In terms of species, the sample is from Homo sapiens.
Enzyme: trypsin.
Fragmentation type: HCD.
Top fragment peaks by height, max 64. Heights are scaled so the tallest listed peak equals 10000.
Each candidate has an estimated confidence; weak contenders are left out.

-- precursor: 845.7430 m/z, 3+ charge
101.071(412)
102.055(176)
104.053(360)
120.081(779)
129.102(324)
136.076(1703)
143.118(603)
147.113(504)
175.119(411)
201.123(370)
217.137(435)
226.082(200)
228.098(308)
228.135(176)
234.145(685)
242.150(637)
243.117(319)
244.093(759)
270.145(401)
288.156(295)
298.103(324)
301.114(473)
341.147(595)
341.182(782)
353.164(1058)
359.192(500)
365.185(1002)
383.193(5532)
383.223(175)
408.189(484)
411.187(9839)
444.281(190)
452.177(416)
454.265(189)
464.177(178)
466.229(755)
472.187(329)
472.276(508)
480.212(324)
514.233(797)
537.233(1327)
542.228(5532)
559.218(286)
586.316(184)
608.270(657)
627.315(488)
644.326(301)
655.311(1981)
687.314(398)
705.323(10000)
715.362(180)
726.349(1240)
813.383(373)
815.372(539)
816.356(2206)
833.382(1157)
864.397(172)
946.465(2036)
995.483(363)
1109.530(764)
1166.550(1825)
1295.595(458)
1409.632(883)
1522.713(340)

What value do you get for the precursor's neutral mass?
From (m/z − 1.00728) × 3 we get 2534.207 Da.

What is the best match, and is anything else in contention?
(-17.03)-QEGLMIASSLLNEGYLQPAGDMSK, firm

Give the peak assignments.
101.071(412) imm Q
102.055(176) imm E
104.053(360) imm M
120.081(779) none
129.102(324) y1-H2O
136.076(1703) imm Y
143.118(603) none
147.113(504) y1
175.119(411) none
201.123(370) int. SL
217.137(435) none
226.082(200) int. NE-H2O
228.098(308) none
228.135(176) int. LN
234.145(685) y2
242.150(637) int. LQ
243.117(319) none
244.093(759) int. NE
270.145(401) int. SSL-H2O
288.156(295) int. SSL
298.103(324) b3
301.114(473) int. NEG
341.147(595) int. PAGD
341.182(782) none
353.164(1058) y7++
359.192(500) int. IASS
365.185(1002) y3
383.193(5532) a4
383.223(175) none
408.189(484) y8-H2O++
411.187(9839) b4
444.281(190) none
452.177(416) none
454.265(189) none
464.177(178) int. NEGY
466.229(755) none
472.187(329) int. PAGDM
472.276(508) none
480.212(324) y4
514.233(797) a5
537.233(1327) y5
542.228(5532) b5
559.218(286) int. PAGDMS
586.316(184) none
608.270(657) y6
627.315(488) a6
644.326(301) none
655.311(1981) b6
687.314(398) y7-H2O
705.323(10000) y7
715.362(180) none
726.349(1240) b7
813.383(373) b8
815.372(539) y8-H2O
816.356(2206) y8-NH3
833.382(1157) y8
864.397(172) none
946.465(2036) y9
995.483(363) b10-H2O
1109.530(764) y10
1166.550(1825) y11
1295.595(458) y12
1409.632(883) y13
1522.713(340) y14

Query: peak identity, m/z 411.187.
You are looking at b4 at m/z 411.187, which corresponds to the first 4 residues (QEGL), charge 1+.